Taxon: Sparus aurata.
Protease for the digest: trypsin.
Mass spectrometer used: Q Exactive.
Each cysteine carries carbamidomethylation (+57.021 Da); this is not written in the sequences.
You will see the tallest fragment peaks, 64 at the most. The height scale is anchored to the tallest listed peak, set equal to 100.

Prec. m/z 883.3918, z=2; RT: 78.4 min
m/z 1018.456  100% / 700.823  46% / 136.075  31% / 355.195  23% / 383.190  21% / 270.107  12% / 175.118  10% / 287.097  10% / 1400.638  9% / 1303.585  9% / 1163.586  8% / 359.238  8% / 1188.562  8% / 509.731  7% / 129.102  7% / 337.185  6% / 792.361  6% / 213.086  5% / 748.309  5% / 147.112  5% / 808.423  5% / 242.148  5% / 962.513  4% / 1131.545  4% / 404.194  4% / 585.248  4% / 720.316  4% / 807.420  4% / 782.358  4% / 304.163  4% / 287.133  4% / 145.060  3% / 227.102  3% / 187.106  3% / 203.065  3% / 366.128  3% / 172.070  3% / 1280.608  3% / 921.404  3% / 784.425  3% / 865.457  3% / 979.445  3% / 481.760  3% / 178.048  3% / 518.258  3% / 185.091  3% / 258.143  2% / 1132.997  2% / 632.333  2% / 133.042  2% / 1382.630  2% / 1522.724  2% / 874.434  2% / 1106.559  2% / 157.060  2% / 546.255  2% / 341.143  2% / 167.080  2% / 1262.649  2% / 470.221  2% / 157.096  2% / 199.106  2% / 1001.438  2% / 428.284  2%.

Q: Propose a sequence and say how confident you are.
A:
#1 SDYPN(+0.98)GIPECGTDALR (high)

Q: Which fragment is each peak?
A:
* 175.118 = y1
* 359.238 = y3
* 632.333 = y6
* 792.361 = y7
* 921.404 = y8
* 1018.456 = y9
* 509.731 = y9(2+)
* 1131.545 = y10
* 1188.562 = y11
* 1303.585 = y12
* 1400.638 = y13
* 700.823 = y13(2+)
* 782.358 = y14(2+)
* 203.065 = b2
* 366.128 = b3
* 748.309 = b7
* 1001.438 = y9-NH3
* 1382.630 = y13-H2O
* 720.316 = a7
* 185.091 = internal-PN(+0.98)-CO
* 199.106 = internal-PE-CO
* 213.086 = internal-PN(+0.98)
* 227.102 = internal-PE
* 270.107 = internal-PN(+0.98)G
* 383.190 = internal-PN(+0.98)GI
* 133.042 = imm. C(cam)
* 136.075 = imm. Y

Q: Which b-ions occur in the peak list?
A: b2, b3 and b7.

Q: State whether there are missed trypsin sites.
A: No, none.

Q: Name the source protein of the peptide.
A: Valine--tRNA ligase (VARS1, A0A671YKS2), residues 915 to 930.